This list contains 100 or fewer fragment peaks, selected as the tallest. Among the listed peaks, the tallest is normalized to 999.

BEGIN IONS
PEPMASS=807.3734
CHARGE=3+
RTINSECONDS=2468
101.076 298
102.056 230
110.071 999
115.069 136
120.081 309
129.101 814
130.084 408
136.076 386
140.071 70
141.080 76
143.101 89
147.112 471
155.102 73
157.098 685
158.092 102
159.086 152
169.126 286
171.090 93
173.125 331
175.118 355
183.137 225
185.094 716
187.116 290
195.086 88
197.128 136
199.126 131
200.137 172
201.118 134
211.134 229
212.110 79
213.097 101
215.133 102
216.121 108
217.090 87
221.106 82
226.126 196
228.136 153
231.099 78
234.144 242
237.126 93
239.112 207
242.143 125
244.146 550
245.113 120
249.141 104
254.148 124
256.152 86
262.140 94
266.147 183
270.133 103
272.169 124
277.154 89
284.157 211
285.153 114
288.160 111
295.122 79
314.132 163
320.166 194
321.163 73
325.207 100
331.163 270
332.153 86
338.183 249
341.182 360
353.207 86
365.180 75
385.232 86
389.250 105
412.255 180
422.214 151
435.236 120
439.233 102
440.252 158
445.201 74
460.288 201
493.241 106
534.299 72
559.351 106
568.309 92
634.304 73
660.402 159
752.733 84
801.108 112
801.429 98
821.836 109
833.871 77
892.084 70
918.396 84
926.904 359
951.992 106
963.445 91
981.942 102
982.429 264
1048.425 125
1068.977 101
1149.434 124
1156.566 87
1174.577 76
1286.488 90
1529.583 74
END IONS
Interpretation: SPVGVQPILNEHTFC[+305.0682]AGMSK (probable, 85%)
Modified residues: glutathionylation on C15
Mass error: +0.6 ppm
From protein: Haptoglobin (HP, P00738)
Taxon: Homo sapiens
Order taken from the database: S1-P2, P7-I8, N10-E11, T13-C15
Assigned peaks:
102.056 imm. E
110.071 imm. H
120.081 imm. F
129.101 y1-H2O
147.112 y1
157.098 a2
185.094 b2
234.144 y2
254.148 internal-PVG
266.147 b3-H2O
284.157 b3
285.153 internal-GVQ
341.182 b4
365.180 y3
412.255 a5
422.214 y4
440.252 b5
493.241 y5
568.309 b6
821.836 y12++
918.396 y14-NH3++
926.904 y14++
981.942 y15-H2O++
982.429 y15-NH3++
1068.977 y17++
1149.434 y8
1286.488 y9
1529.583 y11

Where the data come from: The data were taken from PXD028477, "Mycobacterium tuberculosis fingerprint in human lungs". Organisms in this study: Homo sapiens and Mycobacterium tuberculosis H37Rv. Experimental condition: material: exhaled breath condensate; extract: total protein, trypsin digest. Proteins were proteolysed with trypsin. Instrument of acquisition: Q Exactive HF-X.